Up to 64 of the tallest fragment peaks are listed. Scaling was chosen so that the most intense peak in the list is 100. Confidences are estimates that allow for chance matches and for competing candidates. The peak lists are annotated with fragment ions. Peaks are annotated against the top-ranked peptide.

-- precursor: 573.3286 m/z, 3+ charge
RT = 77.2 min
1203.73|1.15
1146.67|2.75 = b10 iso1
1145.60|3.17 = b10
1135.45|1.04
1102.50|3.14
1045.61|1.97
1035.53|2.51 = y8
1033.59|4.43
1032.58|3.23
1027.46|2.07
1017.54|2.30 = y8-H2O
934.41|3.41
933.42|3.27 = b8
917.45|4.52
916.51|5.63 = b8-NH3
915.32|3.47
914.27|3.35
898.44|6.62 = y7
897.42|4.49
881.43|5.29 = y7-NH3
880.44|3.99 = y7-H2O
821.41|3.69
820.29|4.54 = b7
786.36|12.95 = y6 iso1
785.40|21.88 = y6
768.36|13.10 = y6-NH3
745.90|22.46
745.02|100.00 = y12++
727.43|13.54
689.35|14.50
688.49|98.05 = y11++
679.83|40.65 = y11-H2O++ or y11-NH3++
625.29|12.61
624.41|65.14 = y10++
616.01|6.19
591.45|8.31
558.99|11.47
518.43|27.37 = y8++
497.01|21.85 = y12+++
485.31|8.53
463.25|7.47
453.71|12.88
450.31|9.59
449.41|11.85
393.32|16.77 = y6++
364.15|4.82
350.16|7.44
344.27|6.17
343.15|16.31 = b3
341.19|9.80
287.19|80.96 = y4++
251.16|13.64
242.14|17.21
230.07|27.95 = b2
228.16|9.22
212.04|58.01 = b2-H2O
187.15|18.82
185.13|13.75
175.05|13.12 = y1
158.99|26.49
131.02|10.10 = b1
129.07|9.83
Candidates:
#1 (carb)-SVLQVLHIPDERLR (highly likely)
Modified residues: carbamylation on the N-terminus
Precursor mass error: +0.3 ppm
Bonds covered: 9 of 13
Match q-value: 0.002
Measured neutral mass: 1716.964 Da
Residues the ladder does not order: V5-L6, P9-D10, E11-L13

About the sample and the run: Proteins were subjected to digestion with trypsin. Acquisition details: instrument Orbitrap Fusion, fragmentation HCD. Fragments were measured at unit resolution, so match them within 0.5 m/z.